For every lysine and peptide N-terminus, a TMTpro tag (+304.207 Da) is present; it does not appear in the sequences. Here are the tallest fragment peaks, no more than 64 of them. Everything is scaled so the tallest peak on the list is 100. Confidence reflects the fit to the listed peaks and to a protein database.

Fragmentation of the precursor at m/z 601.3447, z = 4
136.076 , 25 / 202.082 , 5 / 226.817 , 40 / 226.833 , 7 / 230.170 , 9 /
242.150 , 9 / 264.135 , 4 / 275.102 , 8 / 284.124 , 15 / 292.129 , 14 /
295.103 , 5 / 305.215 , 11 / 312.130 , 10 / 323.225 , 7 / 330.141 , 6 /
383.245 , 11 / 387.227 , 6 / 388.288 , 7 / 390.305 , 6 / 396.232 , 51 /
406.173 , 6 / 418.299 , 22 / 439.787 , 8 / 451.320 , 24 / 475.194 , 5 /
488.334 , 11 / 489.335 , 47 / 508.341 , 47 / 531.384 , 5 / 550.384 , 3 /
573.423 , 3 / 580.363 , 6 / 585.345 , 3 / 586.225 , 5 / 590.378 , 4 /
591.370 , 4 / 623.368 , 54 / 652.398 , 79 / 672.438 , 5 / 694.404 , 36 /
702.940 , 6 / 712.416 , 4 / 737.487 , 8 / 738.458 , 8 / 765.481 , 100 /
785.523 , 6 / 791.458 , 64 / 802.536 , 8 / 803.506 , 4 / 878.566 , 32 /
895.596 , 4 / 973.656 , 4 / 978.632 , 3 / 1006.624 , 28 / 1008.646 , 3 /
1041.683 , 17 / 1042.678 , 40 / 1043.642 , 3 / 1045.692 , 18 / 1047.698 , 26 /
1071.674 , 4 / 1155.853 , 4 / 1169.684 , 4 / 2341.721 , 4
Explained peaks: 136.076 = immonium Y; 202.082 = internal-NS; 242.150 = internal-LQ; 264.135 = internal-QY-CO; 284.124 = internal-PAD; 292.129 = internal-QY; 305.215 = whole tag; 312.130 = internal-QNS-H2O; 330.141 = internal-QNS; 387.227 = y5-H2O^2; 390.305 = a1; 396.232 = y5^2; 406.173 = internal-YQN; 418.299 = b1; 451.320 = y1; 489.335 = b2; 508.341 = y2; 623.368 = y3; 652.398 = b3; 694.404 = y4; 737.487 = a4; 765.481 = b4; 791.458 = y5; 878.566 = b5; 978.632 = a6; 1006.624 = b6; 1169.684 = b7
Interpretation: LAYLLQYQNSIPADGK [confident, 99%]
Mods: only the fixed ones; Elemental formula: C98[13C]14H178N22[15N]4O31; Theoretical neutral mass: 2401.3502 Da; Share of listed intensity explained: 69%; Bonds covered: 12 of 15; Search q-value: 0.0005; Protein: YdiY protein (ydiY, Q6MRC5); Location: 209-224; Protein's organism: Bdellovibrio bacteriovorus; Observed mass: 2401.350 Da; Order not fixed by the main ion series: Q8-I11

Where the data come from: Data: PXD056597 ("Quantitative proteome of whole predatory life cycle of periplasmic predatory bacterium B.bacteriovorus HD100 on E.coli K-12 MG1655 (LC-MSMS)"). Sampled organism(s): Bdellovibrio bacteriovorus HD100. Experimental condition: strain: HD100 and K-12 MG1655; material: cell pellet; genotype: wild type; medium: Ca/HEPES buffer. The peptides come from proteins digested with trypsin. What were the spectra measured on? Orbitrap Fusion Lumos.